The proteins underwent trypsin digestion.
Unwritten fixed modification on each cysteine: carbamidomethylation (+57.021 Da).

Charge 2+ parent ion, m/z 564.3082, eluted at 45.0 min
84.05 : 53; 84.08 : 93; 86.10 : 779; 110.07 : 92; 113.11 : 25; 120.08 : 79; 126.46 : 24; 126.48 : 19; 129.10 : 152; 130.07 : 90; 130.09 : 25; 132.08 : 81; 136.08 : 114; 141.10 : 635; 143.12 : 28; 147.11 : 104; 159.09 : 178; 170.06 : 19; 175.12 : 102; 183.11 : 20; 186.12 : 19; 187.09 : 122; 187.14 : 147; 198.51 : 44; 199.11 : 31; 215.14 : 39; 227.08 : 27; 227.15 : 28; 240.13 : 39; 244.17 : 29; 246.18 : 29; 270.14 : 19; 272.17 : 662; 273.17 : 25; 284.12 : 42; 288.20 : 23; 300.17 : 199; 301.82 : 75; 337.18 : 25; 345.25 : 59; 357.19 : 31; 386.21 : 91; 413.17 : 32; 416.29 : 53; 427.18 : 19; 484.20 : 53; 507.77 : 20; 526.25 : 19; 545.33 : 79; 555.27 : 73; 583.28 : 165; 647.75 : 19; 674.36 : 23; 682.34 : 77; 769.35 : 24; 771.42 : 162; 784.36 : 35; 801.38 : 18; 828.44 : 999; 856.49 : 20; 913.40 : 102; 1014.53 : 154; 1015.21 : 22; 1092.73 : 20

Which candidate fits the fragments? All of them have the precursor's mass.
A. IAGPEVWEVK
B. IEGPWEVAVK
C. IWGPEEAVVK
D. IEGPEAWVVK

C fits best. Ion types: b and y; matched: 4 for A, 7 for B, 12 for C and 6 for D.

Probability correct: 0.99
Peak identities: immonium E-H2O (84.05) | immonium K-NH3 (84.08) | immonium L/I (86.10) | y1-H2O (129.10) | y1-NH3 (130.09) | y1 (147.11) | immonium W (159.09) | y2 (246.18) | a2 (272.17) | int GPE (284.12) | b2 (300.17) | y3 (345.25) | b3 (357.19) | y7^2 (386.21) | int GPEE (413.17) | y4 (416.29) | y9^2 (507.77) | int PEEAV (526.25) | y5 (545.33) | y7 (771.42) | y8 (828.44) | y9 (1014.53)